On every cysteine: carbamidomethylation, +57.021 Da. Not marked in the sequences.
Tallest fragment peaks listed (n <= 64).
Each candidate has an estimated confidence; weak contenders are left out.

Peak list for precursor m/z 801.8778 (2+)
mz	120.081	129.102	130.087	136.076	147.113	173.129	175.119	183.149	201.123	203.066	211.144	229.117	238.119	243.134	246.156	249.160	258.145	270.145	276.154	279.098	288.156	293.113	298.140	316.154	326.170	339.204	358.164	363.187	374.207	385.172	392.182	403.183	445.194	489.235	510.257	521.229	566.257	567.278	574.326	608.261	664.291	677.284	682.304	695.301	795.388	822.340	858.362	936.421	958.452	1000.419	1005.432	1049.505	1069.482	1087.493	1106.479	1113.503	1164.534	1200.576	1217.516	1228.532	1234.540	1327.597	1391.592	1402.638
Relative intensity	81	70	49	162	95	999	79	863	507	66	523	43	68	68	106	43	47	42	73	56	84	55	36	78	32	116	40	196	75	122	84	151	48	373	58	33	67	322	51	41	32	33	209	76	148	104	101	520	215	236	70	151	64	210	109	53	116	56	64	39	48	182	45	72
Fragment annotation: 147.113: y1 | 276.154: y2 | 363.187: y3 | 510.257: y4 | 567.278: y5 | 682.304: y6 | 795.388: y7 | 958.452: y8 | 1087.493: y9 | 1200.576: y10 | 1402.638: y12 | 201.123: b2 | 288.156: b3 | 403.183: b4 | 1327.597: b12 | 129.102: y1-H2O | 130.087: y1-NH3 | 258.145: y2-H2O | 664.291: y6-H2O | 1069.482: y9-H2O | 270.145: b3-H2O | 385.172: b4-H2O | 173.129: a2 | 203.066: int(SD) | 229.117: int(DI) | 243.134: int(IE) | 293.113: int(EY) | 392.182: int(YID) | 445.194: int(SDIE) | 120.081: F immonium | 136.076: Y immonium
Leading candidate: SLSDIEYIDGFSEK 99%
Modifications: none
Precursor mass error: -3.1 ppm
Bonds covered: 12 of 13
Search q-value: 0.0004
Observed mass: 1601.741 Da
Order not shown by the fragments: S1-L2

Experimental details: The study's record names Spodoptera frugiperda and Trichoplusia ni. Recorded for this sample: strain: Sf21; material: cells; extract: tryptic peptides, high pH reversed-phase prefractionated; method: MaxQuant Andromeda peak list, HCD FTMS. Proteolytic enzyme: trypsin. Note that fragments of known charge are reported as if singly charged.